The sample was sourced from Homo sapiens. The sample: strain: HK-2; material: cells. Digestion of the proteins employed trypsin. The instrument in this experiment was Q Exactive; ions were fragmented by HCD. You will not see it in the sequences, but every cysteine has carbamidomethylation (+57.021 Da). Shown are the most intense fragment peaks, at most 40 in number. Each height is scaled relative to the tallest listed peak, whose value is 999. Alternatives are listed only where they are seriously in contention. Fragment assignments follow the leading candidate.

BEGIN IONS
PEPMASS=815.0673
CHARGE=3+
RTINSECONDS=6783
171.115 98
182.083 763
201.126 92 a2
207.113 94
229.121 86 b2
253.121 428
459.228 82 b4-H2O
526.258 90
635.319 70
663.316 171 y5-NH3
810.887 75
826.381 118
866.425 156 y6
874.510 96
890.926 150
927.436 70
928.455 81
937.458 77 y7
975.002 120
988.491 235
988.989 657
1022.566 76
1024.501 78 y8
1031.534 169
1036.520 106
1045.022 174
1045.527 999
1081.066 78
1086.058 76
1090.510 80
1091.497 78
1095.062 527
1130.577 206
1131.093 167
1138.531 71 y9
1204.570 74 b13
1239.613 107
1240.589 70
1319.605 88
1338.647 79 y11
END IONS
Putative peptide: DIFTVGGSGDGVVTNSAWETFQR [good]
PTMs: none; Molecular formula: C107H159N29O37; Matched intensity: 14%; Bond coverage: 7 of 22; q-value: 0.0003; Protein match: Laminin subunit beta-1 (LAMB1, P07942); Protein's organism: Homo sapiens; Precursor neutral mass: 2442.180 Da; Peptide ends: one end was not made by the enzyme